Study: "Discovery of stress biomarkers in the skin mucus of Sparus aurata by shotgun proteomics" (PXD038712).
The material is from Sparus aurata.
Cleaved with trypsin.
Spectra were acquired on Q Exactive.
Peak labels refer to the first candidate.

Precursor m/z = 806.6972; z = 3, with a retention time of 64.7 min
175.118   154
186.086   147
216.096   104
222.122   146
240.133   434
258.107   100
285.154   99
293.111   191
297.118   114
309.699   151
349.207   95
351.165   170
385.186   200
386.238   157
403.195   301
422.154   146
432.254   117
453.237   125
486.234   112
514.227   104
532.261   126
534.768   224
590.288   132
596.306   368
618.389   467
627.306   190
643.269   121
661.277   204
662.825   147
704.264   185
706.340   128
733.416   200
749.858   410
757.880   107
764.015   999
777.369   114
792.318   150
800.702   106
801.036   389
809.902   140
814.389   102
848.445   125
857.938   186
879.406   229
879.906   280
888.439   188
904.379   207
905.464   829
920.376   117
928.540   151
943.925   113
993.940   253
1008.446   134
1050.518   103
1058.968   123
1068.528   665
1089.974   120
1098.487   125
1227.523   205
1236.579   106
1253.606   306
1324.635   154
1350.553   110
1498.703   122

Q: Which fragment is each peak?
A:
349.207	y3 +TTK
618.389	y5 +LR
309.699	y5^2+
733.416	y6 +D
848.445	y7 +D
905.464	y8 +G
453.237	y8^2+
1068.528	y9 +Y
534.768	y9^2+
1253.606	y11 +GQ
627.306	y11^2+
1324.635	y12 +A
662.825	y12^2+
706.340	y13^2+ +S
1498.703	y14 +S
749.858	y14^2+
879.406	y16^2+ +MQ
943.925	y17^2+ +E
1008.446	y18^2+ +E
1089.974	y19^2+ +Y
240.133	b2 +(pyro)-QK
403.195	b3 +Y
661.277	b5 +EE
792.318	b6 +M
920.376	b7 +Q
1350.553	b12
888.439	y8-17
1050.518	y9-18
590.288	y10-17^2+
1236.579	y11-17
222.122	b2-18
385.186	b3-18
514.227	b4-18
258.107	b4-17^2+
643.269	b5-18
186.086	int(GQ)
216.096	int(QS)
293.111	int(YE)
422.154	int(YEE)
879.906	y16^2+ 13C

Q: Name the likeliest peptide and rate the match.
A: (pyro)-QKYEEMQSSAGQYGDDLRTTK
Confidence: 0.99